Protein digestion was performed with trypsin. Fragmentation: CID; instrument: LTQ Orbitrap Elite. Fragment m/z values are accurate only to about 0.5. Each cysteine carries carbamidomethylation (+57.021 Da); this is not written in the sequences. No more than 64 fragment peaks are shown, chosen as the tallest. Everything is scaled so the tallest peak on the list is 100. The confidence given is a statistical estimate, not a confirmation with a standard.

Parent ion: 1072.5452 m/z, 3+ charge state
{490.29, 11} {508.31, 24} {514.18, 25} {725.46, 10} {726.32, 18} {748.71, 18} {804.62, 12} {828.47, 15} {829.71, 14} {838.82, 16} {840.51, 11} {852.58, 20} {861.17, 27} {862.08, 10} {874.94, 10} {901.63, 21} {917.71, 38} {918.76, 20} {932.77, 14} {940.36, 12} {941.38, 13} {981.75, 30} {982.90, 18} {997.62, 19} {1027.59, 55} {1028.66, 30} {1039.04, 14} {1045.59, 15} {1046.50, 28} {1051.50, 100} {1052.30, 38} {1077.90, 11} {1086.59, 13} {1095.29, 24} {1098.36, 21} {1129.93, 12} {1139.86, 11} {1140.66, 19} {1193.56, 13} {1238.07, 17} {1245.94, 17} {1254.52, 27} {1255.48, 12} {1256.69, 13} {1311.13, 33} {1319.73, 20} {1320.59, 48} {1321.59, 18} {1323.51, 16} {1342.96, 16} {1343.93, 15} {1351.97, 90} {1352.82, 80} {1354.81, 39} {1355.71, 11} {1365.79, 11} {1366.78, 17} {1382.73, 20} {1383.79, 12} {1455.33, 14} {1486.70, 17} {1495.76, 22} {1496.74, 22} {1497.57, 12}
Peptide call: LLGDDPKEEEKLESHLQNLSTLM[Oxidation]APTYK
P(correct): 90%
Modifications: oxidation on M23 | Chemical formula: C140H227N35O49S | Theoretical neutral mass: 3214.6068 Da | Mass error: +2.2 ppm | Intensity explained: 41% | Backbone bonds with an ion: 10 of 27 | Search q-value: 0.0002 | Source protein: Methylcytosine dioxygenase TET2 (TET2, Q6N021) | Species: Homo sapiens | Measured neutral mass: 3214.614 Da | Order taken from the database: L1-D5, P6-E10, K11-E13, S14-H15, Q17-N18, T21-L22, M23-A24, P25-K28
Assigned peaks:
{490.29, 11} [y(4)-H2O+] {508.31, 24} [y(4)+] {514.18, 25} [b(5)+] {725.46, 10} [none] {726.32, 18} [y(6)+] {748.71, 18} [none] {804.62, 12} [none] {828.47, 15} [none] {829.71, 14} [none] {838.82, 16} [none] {840.51, 11} [none] {852.58, 20} [none] {861.17, 27} [b(15)++] {862.08, 10} [none] {874.94, 10} [none] {901.63, 21} [none] {917.71, 38} [b(16)++] {918.76, 20} [none] {932.77, 14} [none] {940.36, 12} [y(8)+] {941.38, 13} [none] {981.75, 30} [y(17)++ or b(17)++] {982.90, 18} [none] {997.62, 19} [none] {1027.59, 55} [y(9)+] {1028.66, 30} [y(9)+ 13C] {1039.04, 14} [none] {1045.59, 15} [y(18)++] {1046.50, 28} [none] {1051.50, 100} [none] {1052.30, 38} [none] {1077.90, 11} [none] {1086.59, 13} [none] {1095.29, 24} [b(19)++] {1098.36, 21} [none] {1129.93, 12} [none] {1139.86, 11} [none] {1140.66, 19} [y(10)+] {1193.56, 13} [none] {1238.07, 17} [none] {1245.94, 17} [b(22)++] {1254.52, 27} [b(11)+ or y(11)+] {1255.48, 12} [none] {1256.69, 13} [none] {1311.13, 33} [none] {1319.73, 20} [none] {1320.59, 48} [none] {1321.59, 18} [none] {1323.51, 16} [none] {1342.96, 16} [none] {1343.93, 15} [none] {1351.97, 90} [y(23)++] {1352.82, 80} [none] {1354.81, 39} [b(24)++] {1355.71, 11} [none] {1365.79, 11} [none] {1366.78, 17} [none] {1382.73, 20} [y(12)+] {1383.79, 12} [y(12)+ 13C] {1455.33, 14} [none] {1486.70, 17} [none] {1495.76, 22} [y(13)+] {1496.74, 22} [b(13)+] {1497.57, 12} [b(13)+ 13C]